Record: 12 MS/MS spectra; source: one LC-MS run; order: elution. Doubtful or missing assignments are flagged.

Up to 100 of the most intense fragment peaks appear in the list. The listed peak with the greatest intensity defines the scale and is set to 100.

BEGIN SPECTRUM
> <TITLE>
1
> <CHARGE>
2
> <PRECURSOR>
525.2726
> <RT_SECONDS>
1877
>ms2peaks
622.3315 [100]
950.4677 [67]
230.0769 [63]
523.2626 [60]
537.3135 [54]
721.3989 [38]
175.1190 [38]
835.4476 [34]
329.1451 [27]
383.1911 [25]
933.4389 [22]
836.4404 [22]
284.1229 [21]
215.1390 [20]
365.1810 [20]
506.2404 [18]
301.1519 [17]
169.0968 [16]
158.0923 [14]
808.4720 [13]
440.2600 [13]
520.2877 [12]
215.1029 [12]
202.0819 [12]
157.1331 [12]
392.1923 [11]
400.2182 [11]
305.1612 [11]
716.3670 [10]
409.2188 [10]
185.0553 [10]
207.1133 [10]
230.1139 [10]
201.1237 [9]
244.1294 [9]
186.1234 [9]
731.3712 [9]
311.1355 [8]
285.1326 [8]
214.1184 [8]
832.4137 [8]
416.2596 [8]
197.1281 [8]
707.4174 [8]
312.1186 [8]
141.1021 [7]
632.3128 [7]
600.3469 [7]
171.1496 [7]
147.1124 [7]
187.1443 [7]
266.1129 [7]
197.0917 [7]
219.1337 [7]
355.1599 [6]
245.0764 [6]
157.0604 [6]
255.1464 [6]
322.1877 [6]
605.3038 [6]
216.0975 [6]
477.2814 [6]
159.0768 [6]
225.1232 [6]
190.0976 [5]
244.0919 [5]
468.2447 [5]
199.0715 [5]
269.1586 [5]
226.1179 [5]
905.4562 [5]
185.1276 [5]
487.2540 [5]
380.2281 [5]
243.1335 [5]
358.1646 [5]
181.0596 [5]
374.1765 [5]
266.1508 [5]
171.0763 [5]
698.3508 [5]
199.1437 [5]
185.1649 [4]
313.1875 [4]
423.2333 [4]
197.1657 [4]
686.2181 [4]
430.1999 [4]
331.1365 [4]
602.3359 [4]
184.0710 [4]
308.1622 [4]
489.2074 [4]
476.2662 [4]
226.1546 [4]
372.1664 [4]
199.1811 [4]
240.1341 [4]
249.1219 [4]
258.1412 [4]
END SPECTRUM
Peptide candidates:
* VN[+0.9840]NVVNSFR (75%)
* VNN[+0.9840]VVNSFR (20%)
These differ only in where the modification sits.
Marked peaks for the first candidate: 175.1190 is y1, 322.1877 is y2, 409.2188 is y3, 523.2626 is y4, 622.3315 is y5, 721.3989 is y6, 835.4476 is y7, 950.4677 is y8, 215.1029 is b2, 329.1451 is b3, 158.0923 is y1-NH3, 305.1612 is y2-NH3, 392.1923 is y3-NH3, 506.2404 is y4-NH3, 605.3038 is y5-NH3, 933.4389 is y8-NH3, 197.0917 is b2-H2O, 311.1355 is b3-H2O, 312.1186 is b3-NH3, 301.1519 is a3, 171.1496 is internal-VV-CO, 184.0710 is internal-NS-H2O, 186.1234 is internal-NV-CO, 199.1437 is internal-VV, 202.0819 is internal-NS, 214.1184 is internal-NV, 230.0769 is internal-N[+0.9840]N, 313.1875 is internal-NVV, 400.2182 is internal-VVNS

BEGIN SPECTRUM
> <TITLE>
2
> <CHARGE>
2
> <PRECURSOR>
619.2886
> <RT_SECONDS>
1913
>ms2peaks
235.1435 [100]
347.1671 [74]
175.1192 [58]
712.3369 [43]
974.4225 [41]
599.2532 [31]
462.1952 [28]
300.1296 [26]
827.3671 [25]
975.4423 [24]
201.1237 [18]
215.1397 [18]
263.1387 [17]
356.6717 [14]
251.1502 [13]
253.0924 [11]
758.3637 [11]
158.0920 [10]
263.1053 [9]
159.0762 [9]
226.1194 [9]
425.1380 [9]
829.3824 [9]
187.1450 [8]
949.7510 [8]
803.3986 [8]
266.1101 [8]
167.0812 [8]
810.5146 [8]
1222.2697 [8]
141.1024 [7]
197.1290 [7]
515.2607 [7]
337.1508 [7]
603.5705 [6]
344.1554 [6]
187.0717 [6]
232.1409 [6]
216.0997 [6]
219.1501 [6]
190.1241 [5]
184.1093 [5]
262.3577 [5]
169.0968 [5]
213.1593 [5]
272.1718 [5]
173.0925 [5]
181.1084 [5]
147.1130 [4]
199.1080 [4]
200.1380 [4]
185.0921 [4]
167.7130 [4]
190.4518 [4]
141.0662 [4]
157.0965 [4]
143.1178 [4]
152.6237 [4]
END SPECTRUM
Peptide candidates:
* YVFDIHDGDR isolated at M+1 (99%)
Modified residues: none
Calculated mass: 1235.5571 Da
Bonds covered: 7 of 9
Marked peaks: 175.1192 is y1, 347.1671 is y3, 462.1952 is y4, 599.2532 is y5, 300.1296 is y5^2, 712.3369 is y6, 356.6717 is y6^2, 827.3671 is y7, 263.1387 is b2, 158.0920 is y1-NH3, 235.1435 is a2, 251.1502 is internal-IH, 253.0924 is internal-HD, 425.1380 is internal-HDGD

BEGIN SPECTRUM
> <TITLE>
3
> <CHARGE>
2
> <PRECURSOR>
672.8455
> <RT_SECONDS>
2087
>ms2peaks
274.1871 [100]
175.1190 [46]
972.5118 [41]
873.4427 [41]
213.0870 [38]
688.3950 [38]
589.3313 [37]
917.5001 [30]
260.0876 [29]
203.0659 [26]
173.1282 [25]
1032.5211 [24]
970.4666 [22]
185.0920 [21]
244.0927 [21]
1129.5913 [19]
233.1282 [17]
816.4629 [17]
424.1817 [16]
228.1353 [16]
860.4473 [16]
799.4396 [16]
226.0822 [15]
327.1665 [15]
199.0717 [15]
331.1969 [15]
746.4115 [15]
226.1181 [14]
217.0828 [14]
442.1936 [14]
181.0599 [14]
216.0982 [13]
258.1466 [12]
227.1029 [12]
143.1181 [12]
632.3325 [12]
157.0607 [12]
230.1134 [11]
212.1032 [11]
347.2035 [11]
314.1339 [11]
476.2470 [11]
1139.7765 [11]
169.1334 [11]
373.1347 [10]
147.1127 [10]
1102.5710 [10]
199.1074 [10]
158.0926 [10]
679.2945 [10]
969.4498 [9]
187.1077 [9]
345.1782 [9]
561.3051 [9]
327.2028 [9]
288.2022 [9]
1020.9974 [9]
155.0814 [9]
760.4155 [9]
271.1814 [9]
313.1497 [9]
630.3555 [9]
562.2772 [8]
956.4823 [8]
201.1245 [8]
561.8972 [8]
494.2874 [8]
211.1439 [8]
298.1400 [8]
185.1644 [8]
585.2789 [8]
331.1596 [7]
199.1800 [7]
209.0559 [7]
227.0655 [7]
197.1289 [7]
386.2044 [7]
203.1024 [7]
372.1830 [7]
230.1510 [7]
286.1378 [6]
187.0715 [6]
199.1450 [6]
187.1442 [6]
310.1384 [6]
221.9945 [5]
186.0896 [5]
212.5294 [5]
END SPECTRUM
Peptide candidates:
* VDPDTQVISDVR isolated at M+1 (99%)
Modified residues: none
Calculated mass: 1342.6729 Da
Bonds covered: 9 of 11
Marked peaks: 175.1190 is y1, 274.1871 is y2, 476.2470 is y4, 589.3313 is y5, 688.3950 is y6, 816.4629 is y7, 917.5001 is y8, 1032.5211 is y9, 1129.5913 is y10, 158.0926 is y1-NH3, 372.1830 is y3-NH3, 799.4396 is y7-NH3, 187.1077 is a2, 314.1339 is internal-PDT, 442.1936 is internal-PDTQ

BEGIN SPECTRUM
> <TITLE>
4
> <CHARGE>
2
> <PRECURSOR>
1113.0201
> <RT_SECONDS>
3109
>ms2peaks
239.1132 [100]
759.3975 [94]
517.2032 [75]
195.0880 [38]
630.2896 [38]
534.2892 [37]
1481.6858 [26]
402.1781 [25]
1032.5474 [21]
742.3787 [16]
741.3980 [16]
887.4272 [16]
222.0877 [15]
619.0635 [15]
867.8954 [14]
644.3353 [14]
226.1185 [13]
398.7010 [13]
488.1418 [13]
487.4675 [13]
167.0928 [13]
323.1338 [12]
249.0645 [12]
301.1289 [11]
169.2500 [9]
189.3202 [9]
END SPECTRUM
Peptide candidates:
* THYDLISGWDYNPQTGTGAK isolated at M+1 (90%)
Modified residues: none
Calculated mass: 2223.0233 Da
Bonds covered: 8 of 19
Marked peaks: 534.2892 is y6, 759.3975 is y8, 1481.6858 is y14, 239.1132 is b2, 402.1781 is b3, 517.2032 is b4, 630.2896 is b5, 887.4272 is b8, 644.3353 is y7-H2O, 741.3980 is y8-H2O, 742.3787 is y8-NH3, 226.1185 is internal-PQ, 301.1289 is internal-HY

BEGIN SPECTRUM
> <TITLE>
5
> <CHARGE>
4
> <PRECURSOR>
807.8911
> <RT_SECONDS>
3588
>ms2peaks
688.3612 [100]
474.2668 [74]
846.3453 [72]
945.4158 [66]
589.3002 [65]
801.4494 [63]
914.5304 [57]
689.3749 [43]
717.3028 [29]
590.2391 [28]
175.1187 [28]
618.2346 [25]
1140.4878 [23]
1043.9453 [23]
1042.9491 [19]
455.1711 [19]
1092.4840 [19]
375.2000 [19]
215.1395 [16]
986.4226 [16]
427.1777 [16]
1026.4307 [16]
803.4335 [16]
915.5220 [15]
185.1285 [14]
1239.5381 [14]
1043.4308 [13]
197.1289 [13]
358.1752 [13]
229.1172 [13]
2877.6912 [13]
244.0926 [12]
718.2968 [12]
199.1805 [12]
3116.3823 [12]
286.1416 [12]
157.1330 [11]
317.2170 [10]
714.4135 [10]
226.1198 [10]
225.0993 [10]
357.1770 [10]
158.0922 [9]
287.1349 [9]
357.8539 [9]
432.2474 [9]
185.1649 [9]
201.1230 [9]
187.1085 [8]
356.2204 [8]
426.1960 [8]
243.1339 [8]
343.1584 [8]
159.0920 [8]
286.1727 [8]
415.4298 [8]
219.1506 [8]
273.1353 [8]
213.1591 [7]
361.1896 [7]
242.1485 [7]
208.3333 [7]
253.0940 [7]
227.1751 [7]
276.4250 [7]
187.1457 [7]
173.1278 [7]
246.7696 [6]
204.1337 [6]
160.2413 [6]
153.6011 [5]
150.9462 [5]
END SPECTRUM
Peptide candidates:
* MADHYVEVPGGTNNHNYANVELIVDVAER isolated at M+2 (98%)
Modified residues: none
Calculated mass: 3225.5149 Da
Bonds covered: 14 of 28
Marked peaks: 175.1187 is y1, 375.2000 is y3, 474.2668 is y4, 589.3002 is y5, 688.3612 is y6, 801.4494 is y7, 914.5304 is y8, 455.1711 is b4, 618.2346 is b5, 717.3028 is b6, 846.3453 is b7, 945.4158 is b8, 1042.9491 is b19^2, 1092.4840 is b20^2, 158.0922 is y1-NH3, 287.1349 is y2-NH3, 358.1752 is y3-NH3, 1239.5381 is b12-H2O, 427.1777 is a4, 590.2391 is a5, 185.1649 is internal-IV-CO, 197.1289 is internal-VP, 199.1805 is internal-LI-CO, 201.1230 is internal-VE-CO, 213.1591 is internal-IV, 215.1395 is internal-EL-CO, 225.0993 is internal-DH-CO, 227.1751 is internal-LI, 229.1172 is internal-VE, 243.1339 is internal-EL, 253.0940 is internal-DH, 286.1416 is internal-DVA, 356.2204 is internal-ELI

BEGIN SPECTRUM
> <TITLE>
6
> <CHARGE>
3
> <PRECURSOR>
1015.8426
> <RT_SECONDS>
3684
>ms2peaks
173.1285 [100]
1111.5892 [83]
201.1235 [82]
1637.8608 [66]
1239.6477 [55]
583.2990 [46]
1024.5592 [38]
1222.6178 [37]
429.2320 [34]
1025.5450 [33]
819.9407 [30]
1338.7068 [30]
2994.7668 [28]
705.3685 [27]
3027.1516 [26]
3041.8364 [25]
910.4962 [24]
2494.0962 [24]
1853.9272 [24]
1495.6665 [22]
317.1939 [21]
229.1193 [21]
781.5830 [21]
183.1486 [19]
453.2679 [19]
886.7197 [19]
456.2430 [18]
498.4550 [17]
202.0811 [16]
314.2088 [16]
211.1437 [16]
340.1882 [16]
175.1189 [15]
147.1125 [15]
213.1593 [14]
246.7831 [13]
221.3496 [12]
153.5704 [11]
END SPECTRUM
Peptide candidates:
* TVLDINSTEFASEPTTVQSGGTLLHEAAR isolated at M+1 (80%)
* TVLDIN[+0.9840]STEFASEPTTVQSGGTLLHEAAR (5%)
Either deamidation, or the instrument picked a heavier isotope.
Marked peaks for the first candidate: 175.1189 is y1, 317.1939 is y3, 583.2990 is y5, 910.4962 is y8, 1024.5592 is y10, 1111.5892 is y11, 1239.6477 is y12, 1338.7068 is y13, 1637.8608 is y16, 1853.9272 is y18, 201.1235 is b2, 314.2088 is b3, 429.2320 is b4, 1222.6178 is y12-NH3, 173.1285 is a2, 202.0811 is internal-NS, 213.1593 is internal-VL, 229.1193 is internal-LD, 456.2430 is internal-LDIN

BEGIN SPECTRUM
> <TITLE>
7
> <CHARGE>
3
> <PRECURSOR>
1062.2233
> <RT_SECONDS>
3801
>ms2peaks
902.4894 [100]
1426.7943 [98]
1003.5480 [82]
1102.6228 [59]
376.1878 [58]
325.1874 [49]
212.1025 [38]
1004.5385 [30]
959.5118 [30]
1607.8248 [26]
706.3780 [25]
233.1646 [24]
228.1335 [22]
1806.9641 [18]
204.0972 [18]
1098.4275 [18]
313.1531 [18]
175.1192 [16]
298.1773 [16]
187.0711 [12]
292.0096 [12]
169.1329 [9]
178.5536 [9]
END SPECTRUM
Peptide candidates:
* IFDLQDQKPAGSPTSATPNLVTPVTIETSR isolated at M+1 (60%)
Marked peaks: 175.1192 is y1, 706.3780 is y6, 902.4894 is y8, 1003.5480 is y9, 1102.6228 is y10, 1426.7943 is y13, 376.1878 is b3, 233.1646 is a2, 212.1025 is internal-PN, 228.1335 is internal-NL, 298.1773 is internal-VTP, 313.1531 is internal-TPN, 325.1874 is internal-PNL

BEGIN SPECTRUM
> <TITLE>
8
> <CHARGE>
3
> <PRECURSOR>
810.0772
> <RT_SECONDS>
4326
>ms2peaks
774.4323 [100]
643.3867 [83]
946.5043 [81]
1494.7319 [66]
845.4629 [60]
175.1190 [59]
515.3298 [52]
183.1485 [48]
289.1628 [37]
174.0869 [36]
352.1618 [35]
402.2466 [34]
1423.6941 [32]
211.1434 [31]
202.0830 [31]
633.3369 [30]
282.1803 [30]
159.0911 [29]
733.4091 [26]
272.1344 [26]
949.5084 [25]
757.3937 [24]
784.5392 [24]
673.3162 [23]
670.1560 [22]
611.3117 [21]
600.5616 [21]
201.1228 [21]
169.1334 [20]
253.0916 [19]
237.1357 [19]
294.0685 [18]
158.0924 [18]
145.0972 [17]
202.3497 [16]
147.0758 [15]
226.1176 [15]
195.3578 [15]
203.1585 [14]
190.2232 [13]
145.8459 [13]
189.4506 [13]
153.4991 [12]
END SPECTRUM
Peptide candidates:
* NSPLAVDHVAGGSFETAMQLLNR isolated at M+1 (99%)
Modified residues: none
Calculated mass: 2426.2012 Da
Bonds covered: 11 of 22
Marked peaks: 175.1190 is y1, 289.1628 is y2, 402.2466 is y3, 515.3298 is y4, 643.3867 is y5, 774.4323 is y6, 845.4629 is y7, 946.5043 is y8, 1423.6941 is y13, 1494.7319 is y14, 202.0830 is b2, 158.0924 is y1-NH3, 272.1344 is y2-NH3, 757.3937 is y6-NH3, 174.0869 is a2, 183.1485 is internal-PL-CO, 211.1434 is internal-PL, 237.1357 is internal-HV, 253.0916 is internal-DH, 282.1803 is internal-PLA, 352.1618 is internal-VDH, 633.3369 is internal-PLAVDH

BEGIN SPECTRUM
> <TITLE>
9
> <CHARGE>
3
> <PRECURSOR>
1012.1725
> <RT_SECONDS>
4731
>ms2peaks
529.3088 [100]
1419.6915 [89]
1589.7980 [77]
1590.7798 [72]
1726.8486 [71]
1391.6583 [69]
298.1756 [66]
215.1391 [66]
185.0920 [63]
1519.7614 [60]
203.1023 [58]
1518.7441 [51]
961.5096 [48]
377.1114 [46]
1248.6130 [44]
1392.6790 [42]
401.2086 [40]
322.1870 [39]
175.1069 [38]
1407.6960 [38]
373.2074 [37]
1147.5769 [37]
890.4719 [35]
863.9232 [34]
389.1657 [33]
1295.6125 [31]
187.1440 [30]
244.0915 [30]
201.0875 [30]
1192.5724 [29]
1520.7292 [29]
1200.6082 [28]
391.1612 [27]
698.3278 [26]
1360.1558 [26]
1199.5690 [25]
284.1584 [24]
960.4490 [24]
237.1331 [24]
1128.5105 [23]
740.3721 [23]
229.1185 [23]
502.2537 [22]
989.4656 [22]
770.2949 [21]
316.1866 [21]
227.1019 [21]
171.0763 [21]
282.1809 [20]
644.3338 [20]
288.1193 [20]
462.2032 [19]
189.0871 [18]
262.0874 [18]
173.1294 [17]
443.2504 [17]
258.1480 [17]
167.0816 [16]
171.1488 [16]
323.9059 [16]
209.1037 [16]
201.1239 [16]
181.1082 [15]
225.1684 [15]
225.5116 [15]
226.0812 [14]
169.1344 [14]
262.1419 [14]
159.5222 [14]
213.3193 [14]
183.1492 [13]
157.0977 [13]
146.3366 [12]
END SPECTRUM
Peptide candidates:
* TTITSEAINEFVHAVGNTGEAFVDRPEK isolated at M+2 (99%)
Modified residues: none
Calculated mass: 3031.4887 Da
Bonds covered: 14 of 27
Marked peaks: 373.2074 is y3, 529.3088 is y4, 644.3338 is y5, 890.4719 is y7, 961.5096 is y8, 1147.5769 is y10, 1248.6130 is y11, 1419.6915 is y13, 1518.7441 is y14, 1589.7980 is y15, 1726.8486 is y16, 863.9232 is y16^2, 1200.6082 is y22^2, 203.1023 is b2, 316.1866 is b3, 258.1480 is y2-H2O, 185.0920 is b2-H2O, 298.1756 is b3-H2O, 175.1069 is a2, 157.0977 is internal-VG, 171.0763 is internal-TS-H2O, 181.1082 is internal-HA-CO, 187.1440 is internal-TI-CO, 189.0871 is internal-TS, 201.0875 is internal-EA, 209.1037 is internal-HA, 215.1391 is internal-TI, 226.0812 is internal-NE-H2O, 227.1019 is internal-PE, 237.1331 is internal-VH, 244.0915 is internal-NE, 288.1193 is internal-SEA, 389.1657 is internal-TSEA, 391.1612 is internal-NEF

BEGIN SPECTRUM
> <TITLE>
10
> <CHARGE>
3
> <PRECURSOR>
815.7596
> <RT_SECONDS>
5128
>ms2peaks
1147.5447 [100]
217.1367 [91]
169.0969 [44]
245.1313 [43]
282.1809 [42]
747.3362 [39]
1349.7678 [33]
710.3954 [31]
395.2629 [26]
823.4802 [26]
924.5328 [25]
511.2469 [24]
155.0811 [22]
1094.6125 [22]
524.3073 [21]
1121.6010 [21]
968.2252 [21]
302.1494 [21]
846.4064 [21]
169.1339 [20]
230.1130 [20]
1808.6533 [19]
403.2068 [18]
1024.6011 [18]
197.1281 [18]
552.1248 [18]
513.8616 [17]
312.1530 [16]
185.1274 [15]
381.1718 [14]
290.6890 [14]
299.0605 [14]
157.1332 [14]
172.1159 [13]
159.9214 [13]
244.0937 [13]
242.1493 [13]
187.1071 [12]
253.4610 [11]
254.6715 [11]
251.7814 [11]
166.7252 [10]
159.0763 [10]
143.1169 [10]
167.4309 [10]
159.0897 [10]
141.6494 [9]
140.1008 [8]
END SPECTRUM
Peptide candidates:
* MIIPAIIESQSLPGFVTNENNR isolated at M+2 (60%)
Marked peaks: 403.2068 is y3, 747.3362 is y6, 846.4064 is y7, 1147.5447 is y10, 245.1313 is b2, 217.1367 is a2, 282.1809 is internal-IPA, 302.1494 is internal-PGF, 395.2629 is internal-IIPA, 524.3073 is internal-PAIIE

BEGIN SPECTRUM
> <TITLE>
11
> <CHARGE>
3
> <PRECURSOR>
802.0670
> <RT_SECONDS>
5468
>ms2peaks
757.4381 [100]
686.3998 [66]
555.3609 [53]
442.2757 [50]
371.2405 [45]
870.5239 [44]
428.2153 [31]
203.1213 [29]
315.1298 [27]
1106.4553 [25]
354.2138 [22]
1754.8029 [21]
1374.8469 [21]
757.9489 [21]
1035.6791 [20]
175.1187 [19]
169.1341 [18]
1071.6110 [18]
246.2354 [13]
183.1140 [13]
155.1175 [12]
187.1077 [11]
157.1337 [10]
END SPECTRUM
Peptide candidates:
* VMTNSMNQEALDQALAMLAPVR isolated at M+1 (90%)
Modified residues: none
Calculated mass: 2402.1756 Da
Bonds covered: 8 of 21
Marked peaks: 175.1187 is y1, 371.2405 is y3, 442.2757 is y4, 555.3609 is y5, 686.3998 is y6, 757.4381 is y7, 870.5239 is y8, 1106.4553 is b10, 354.2138 is y3-NH3, 203.1213 is a2, 315.1298 is internal-DQA, 428.2153 is internal-ALDQ

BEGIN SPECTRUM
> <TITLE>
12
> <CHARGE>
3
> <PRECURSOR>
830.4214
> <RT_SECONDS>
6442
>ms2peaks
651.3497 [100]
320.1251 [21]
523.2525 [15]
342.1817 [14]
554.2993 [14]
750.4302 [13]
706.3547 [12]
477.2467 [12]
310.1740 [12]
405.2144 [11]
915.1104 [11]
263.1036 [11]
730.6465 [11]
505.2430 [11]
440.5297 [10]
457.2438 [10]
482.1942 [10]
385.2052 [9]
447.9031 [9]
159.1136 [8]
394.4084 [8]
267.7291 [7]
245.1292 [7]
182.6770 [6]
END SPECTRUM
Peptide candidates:
* FDGIMGLGFDTISVN[+0.9840]GIVPPFYK isolated at M+1 (90%)
Modified residues: deamidation on N15
Calculated mass: 2487.2396 Da
Bonds covered: 7 of 22
Marked peaks: 310.1740 is y2, 457.2438 is y3, 554.2993 is y4, 651.3497 is y5, 750.4302 is y6, 263.1036 is b2, 320.1251 is b3, 245.1292 is internal-PF, 342.1817 is internal-PPF, 505.2430 is internal-PPFY

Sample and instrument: In terms of species, the sample is from Madurella mycetomatis. The sample: strain: MM55; material: mycelia; treatment: iron limitation; time: 7 days; medium: iron-deplete yeast nitrogen base with glucose and glutamine, pH 6.5; extract: SDS lysate, FASP tryptic digest. Proteolysis was carried out with trypsin. Data were collected with HCD fragmentation on Q Exactive.